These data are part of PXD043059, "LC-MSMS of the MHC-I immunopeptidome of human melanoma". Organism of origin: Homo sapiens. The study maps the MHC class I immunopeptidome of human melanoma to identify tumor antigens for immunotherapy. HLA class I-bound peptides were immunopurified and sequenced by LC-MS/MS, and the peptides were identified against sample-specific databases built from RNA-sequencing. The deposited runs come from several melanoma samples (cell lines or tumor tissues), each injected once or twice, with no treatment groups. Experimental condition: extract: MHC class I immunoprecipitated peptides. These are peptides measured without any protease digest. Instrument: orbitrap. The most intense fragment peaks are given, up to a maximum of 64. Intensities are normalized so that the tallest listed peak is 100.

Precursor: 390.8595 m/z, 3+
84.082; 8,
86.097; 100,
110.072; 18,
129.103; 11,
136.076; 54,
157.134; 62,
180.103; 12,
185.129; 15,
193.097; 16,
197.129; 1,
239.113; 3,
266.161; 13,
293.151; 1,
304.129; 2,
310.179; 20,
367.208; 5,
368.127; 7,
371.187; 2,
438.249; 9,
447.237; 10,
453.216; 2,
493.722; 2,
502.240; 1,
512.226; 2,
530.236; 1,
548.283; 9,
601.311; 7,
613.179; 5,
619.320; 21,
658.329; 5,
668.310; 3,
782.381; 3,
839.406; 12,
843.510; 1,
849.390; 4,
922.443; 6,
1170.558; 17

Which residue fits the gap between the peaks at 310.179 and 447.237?
The interval measures 137.058 and matches histidine (H), residue mass 137.059.

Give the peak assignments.
310.179: y(2) +KY; 447.237: y(3) +H; 548.283: y(4) +T; 619.320: y(5) +A; 782.381: y(6) +Y; 839.406: y(7) +G; 493.722: y(8) 2+ +M[+15.9949]; 185.129: b(2) +AL; 293.151: y(2)-NH3; 601.311: y(5)-H2O; 922.443: y(8)-CH4SO; 157.134: a(2); 1170.558: precursor; 239.113: internal TH; 266.161: internal HK; 367.208: internal THK; 368.127: internal M[+15.9949]GY; 438.249: internal ATHK; 84.082: imm K-NH3; 86.097: imm L/I; 110.072: imm H; 136.076: imm Y

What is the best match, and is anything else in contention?
ALM[+15.9949]GYATHKY (99%)